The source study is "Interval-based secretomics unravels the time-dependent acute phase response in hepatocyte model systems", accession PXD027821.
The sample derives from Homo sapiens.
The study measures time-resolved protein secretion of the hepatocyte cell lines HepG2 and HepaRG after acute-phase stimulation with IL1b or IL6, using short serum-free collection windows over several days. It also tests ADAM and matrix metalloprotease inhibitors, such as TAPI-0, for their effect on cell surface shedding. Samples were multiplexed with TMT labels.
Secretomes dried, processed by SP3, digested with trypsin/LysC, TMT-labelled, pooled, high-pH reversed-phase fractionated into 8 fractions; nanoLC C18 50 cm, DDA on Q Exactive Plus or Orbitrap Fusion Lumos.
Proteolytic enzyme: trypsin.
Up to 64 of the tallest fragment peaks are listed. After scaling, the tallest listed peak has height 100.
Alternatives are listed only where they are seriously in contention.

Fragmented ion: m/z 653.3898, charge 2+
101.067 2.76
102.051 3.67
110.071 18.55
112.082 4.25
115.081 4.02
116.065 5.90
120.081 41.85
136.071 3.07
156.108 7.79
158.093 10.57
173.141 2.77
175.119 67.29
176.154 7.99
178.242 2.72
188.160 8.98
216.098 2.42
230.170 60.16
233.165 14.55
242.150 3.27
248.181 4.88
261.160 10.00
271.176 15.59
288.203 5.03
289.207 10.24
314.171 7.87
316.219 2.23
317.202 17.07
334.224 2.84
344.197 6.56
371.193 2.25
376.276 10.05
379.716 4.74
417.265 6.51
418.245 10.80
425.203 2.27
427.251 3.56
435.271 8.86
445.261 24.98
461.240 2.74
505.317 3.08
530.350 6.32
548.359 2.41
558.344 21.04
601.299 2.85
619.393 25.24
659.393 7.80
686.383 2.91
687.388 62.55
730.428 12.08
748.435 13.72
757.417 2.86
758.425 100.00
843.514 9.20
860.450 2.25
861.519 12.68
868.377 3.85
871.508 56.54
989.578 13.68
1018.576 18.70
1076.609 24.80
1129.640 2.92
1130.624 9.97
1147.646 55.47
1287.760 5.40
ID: (tmt)-SQLEAIFLR 99%
Modifications: a TMT 6/10/11-plex tag on the N-terminus; Calculated mass: 1304.7655 Da; Share of listed intensity explained: 75%; Bond coverage: 8 of 8; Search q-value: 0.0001; Protein: 5'-3' exonuclease PLD3 (PLD3, Q8IV08); Protein positions: 458-466; Organism: Homo sapiens
What each peak is:
101.067 2.76 ?
102.051 3.67 ?
110.071 18.55 ?
112.082 4.25 ?
115.081 4.02 ?
116.065 5.90 ?
120.081 41.85 immonium F
136.071 3.07 ?
156.108 7.79 ?
158.093 10.57 y1-NH3
173.141 2.77 ?
175.119 67.29 y1
176.154 7.99 ?
178.242 2.72 ?
188.160 8.98 ?
216.098 2.42 ?
230.170 60.16 tag ion
233.165 14.55 IF-CO internal
242.150 3.27 QL internal
248.181 4.88 ?
261.160 10.00 IF internal
271.176 15.59 y2-NH3
288.203 5.03 y2
289.207 10.24 a1
314.171 7.87 LEA internal
316.219 2.23 ?
317.202 17.07 b1
334.224 2.84 ?
344.197 6.56 ?
371.193 2.25 QLE internal
376.276 10.05 ?
379.716 4.74 ?
417.265 6.51 a2
418.245 10.80 y3-NH3
425.203 2.27 ?
427.251 3.56 b2-H2O
435.271 8.86 y3
445.261 24.98 b2
461.240 2.74 EAIF internal
505.317 3.08 ?
530.350 6.32 a3
548.359 2.41 y4
558.344 21.04 b3
601.299 2.85 ?
619.393 25.24 y5
659.393 7.80 a4
686.383 2.91 ?
687.388 62.55 b4
730.428 12.08 y6-H2O
748.435 13.72 y6
757.417 2.86 ?
758.425 100.00 b5
843.514 9.20 y7-H2O
860.450 2.25 ?
861.519 12.68 y7
868.377 3.85 ?
871.508 56.54 b6
989.578 13.68 y8
1018.576 18.70 b7
1076.609 24.80 ?
1129.640 2.92 ?
1130.624 9.97 ?
1147.646 55.47 ?
1287.760 5.40 ?